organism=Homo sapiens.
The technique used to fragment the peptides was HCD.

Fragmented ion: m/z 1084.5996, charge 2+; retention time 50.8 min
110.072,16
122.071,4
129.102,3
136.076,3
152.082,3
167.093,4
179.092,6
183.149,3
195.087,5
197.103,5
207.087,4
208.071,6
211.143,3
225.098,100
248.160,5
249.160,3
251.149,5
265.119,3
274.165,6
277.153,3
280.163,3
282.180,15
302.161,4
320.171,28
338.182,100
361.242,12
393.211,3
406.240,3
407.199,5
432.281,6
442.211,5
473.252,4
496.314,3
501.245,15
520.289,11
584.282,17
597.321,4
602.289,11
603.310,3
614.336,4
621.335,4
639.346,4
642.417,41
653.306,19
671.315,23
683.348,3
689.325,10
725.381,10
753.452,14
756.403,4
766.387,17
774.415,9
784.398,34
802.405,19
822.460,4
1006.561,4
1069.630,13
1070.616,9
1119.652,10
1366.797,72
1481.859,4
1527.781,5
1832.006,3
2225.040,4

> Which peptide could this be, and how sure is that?
SHLYTSLPSLGLEQPLALTK [99%]

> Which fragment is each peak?
248.160 [y2], 361.242 [y3], 432.281 [y4], 642.417 [y6], 1069.630 [y10], 1366.797 [y13], 225.098 [b2], 338.182 [b3], 501.245 [b4], 602.289 [b5], 689.325 [b6], 802.405 [b7], 129.102 [y1-H2O], 753.452 [y7-NH3], 207.087 [b2-H2O], 320.171 [b3-H2O], 584.282 [b5-H2O], 671.315 [b6-H2O], 784.398 [b7-H2O], 197.103 [a2], 473.252 [a4], 774.415 [a7], 183.149 [internal-LP-CO], 211.143 [internal-LP], 249.160 [internal-LY-CO], 251.149 [internal-HL], 265.119 [internal-YT], 277.153 [internal-LY], 282.180 [internal-PLA], 496.314 [internal-PLALT], 597.321 [internal-PSLGLE], 110.072 [immonium H], 136.076 [immonium Y]

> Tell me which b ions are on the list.
b2, b3, b4, b5, b6 and b7.

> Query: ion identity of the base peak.
It is b2 at m/z 225.098: the first 2 residues (SH), charge 1+.

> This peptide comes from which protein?
Transcription cofactor vestigial-like protein 4 (VGLL4, Q14135), residues 118 to 137.